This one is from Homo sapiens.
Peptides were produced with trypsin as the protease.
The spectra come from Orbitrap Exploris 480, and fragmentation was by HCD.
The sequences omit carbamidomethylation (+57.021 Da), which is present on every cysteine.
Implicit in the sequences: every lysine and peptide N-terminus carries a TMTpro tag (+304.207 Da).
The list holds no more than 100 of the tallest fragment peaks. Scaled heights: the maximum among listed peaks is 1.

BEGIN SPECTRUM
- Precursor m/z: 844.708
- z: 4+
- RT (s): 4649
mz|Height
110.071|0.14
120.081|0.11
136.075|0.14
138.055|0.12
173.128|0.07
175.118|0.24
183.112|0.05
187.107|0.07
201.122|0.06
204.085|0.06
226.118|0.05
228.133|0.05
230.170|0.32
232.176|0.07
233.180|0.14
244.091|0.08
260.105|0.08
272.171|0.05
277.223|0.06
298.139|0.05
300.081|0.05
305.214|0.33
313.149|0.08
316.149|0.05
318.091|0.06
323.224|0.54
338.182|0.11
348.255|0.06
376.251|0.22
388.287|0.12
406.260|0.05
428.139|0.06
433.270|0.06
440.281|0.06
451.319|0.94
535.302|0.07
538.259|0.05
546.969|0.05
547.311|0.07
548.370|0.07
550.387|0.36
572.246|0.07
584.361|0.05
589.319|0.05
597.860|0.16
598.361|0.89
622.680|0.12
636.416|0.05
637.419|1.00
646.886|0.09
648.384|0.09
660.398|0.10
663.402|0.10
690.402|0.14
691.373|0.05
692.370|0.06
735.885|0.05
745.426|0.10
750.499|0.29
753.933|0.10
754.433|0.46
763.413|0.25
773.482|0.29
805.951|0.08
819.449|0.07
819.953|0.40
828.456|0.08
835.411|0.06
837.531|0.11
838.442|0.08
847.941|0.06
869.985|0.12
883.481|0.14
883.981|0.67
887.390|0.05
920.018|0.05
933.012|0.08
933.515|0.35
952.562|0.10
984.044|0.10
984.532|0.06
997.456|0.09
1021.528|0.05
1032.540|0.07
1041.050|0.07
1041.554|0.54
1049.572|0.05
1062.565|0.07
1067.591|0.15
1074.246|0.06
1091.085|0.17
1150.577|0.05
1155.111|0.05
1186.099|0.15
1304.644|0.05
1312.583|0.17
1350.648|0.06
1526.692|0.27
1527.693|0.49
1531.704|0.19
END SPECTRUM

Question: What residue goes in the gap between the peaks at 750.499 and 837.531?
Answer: Observed 87.032, residue mass 87.032, matched to serine (S).

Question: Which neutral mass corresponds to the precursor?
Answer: 3374.803 Da [(m/z − 1.00728) × 4].

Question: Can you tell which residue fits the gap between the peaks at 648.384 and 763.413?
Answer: The gap is 115.029, which matches aspartate (D), residue mass 115.027.

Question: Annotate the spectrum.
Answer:
451.319  y1 +K
550.387  y2 +V
637.419  y3 +S
750.499  y4 +I
837.531  y5 +S
952.562  y6 +N(deam)
1067.591  y7 +D
406.260  b1 +T
535.302  b2 +E
648.384  b3 +I
763.413  b4 +D
598.361  b5++ +K
646.886  b6++ +P
690.402  b7++ +S
754.433  b8++ +Q
819.953  b9++ +M
883.981  b10++ +Q
933.515  b11++ +V
984.044  b12++ +T
1041.554  b13++ +D
1091.085  b14++ +V
1155.111  b15++ +Q
1049.572  y7-H2O
589.319  y8-H2O++
745.426  b8-H2O++
1032.540  b13-H2O++
1304.644  b18-H2O++
173.128  int(VT-CO)
183.112  int(VT-H2O)
187.107  int(SV)
201.122  int(VT)
228.133  int(QV)
244.091  int(QD)
260.105  int(QM)
298.139  int(VTD-H2O)
300.081  int(DN(deam)S-H2O)
313.149  int(PSQ)
316.149  int(VTD)
318.091  int(DN(deam)S)
572.246  int(PSQMQ)
305.214  intact tag

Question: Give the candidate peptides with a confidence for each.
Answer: TEIDKPSQMQVTDVQDN(deam)SISVK, probability 0.98